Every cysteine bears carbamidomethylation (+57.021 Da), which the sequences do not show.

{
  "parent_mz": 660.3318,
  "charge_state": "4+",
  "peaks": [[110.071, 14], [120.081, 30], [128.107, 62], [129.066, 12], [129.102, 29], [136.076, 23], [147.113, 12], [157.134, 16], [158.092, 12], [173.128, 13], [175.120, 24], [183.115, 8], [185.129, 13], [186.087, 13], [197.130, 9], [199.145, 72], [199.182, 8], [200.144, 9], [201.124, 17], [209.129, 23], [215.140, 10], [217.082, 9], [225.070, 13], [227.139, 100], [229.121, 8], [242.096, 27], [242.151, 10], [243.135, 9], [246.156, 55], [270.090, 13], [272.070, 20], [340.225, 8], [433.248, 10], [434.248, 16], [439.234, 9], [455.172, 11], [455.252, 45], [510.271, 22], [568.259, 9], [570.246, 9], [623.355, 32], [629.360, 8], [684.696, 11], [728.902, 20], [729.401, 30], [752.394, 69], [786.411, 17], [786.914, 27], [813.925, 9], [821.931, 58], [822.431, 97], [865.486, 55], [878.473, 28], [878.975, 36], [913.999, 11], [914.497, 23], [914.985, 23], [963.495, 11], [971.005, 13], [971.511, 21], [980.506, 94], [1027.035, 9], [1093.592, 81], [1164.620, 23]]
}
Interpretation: (-17.03)-QCANLQNAIADAEQRGELALKDAR, probability 0.90
Modifications: cyclisation to pyroglutamate on the N-terminus; Formula: C108H180N36O39S; Calculated mass: 2637.2929 Da; Organism: Homo sapiens; Observed mass: 2637.298 Da; Order not shown by the fragments: Q1-C2, A3-Q6, A12-D22
Assigned peaks:
158.09  y1-NH3
175.12  y1
246.16  y2
272.07  b2
728.90  y13(2+)
729.40  y13(2+)+i
786.41  y14(2+)
786.91  y14(2+)+i
821.93  y15(2+)
822.43  y15(2+)+i
878.47  y16(2+)
878.98  y16(2+)+i
914.00  y17(2+)
914.50  y17(2+)+i
971.01  y18(2+)
971.51  y18(2+)+i

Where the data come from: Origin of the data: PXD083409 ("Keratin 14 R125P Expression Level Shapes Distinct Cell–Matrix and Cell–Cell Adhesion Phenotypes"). The biological source of the sample is Homo sapiens. Sample conditions: material: integrin adhesion complexes from keratinocytes; time: 72 h culture; extract: DTBP-crosslinked integrin adhesion complex isolation, in-gel trypsin digestion. Digestion: trypsin. Instrument of acquisition: Q Exactive HF.